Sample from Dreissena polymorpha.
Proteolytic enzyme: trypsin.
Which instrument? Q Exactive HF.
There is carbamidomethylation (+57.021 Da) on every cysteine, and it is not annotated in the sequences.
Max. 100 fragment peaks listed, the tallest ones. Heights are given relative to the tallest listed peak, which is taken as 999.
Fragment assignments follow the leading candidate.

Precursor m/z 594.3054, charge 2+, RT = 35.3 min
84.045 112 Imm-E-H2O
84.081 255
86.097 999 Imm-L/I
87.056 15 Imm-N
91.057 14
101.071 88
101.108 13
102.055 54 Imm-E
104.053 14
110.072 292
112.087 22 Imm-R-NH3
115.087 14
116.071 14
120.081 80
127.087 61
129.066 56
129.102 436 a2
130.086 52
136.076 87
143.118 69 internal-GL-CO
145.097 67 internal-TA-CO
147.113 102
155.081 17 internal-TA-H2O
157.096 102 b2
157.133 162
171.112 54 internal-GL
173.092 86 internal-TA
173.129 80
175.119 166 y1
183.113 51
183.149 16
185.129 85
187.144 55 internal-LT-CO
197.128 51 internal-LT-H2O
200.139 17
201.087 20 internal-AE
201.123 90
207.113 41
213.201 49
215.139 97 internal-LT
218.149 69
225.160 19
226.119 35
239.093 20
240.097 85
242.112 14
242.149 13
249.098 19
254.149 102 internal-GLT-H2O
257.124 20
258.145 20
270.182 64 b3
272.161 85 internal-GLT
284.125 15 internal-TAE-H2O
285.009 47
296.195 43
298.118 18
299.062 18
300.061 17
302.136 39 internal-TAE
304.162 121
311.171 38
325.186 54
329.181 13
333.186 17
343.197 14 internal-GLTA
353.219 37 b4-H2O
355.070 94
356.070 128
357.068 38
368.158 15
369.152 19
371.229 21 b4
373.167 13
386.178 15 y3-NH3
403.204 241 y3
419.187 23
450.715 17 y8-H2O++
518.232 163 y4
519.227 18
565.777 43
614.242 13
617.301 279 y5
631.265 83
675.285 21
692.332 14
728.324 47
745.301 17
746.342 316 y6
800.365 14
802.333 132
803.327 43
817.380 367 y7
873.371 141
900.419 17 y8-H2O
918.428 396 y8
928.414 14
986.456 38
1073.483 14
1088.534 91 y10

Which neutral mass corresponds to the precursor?
1186.596 Da, which is the difference m/z − 1.00728 multiplied by 2.

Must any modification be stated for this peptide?
Nope.

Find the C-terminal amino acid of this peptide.
Arginine [R].

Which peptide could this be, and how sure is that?
VGLTAEVDNNR
Assignment confidence: 0.99

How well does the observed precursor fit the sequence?
A theoretical m/z of 594.3044 puts the error at +1.7 ppm.

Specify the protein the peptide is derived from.
Uncharacterized protein (DPMN_027211, A0A9D4RFA4), residues 117 to 127 (other genes whose proteins hold it: 1).

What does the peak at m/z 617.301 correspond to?
The ion y5 gives the peak at m/z 617.301; it corresponds to the last 5 residues (VDNNR), charge 1+.

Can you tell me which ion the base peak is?
The m/z 86.097 peak is Imm-L/I, meaning the immonium ion of leucine or isoleucine.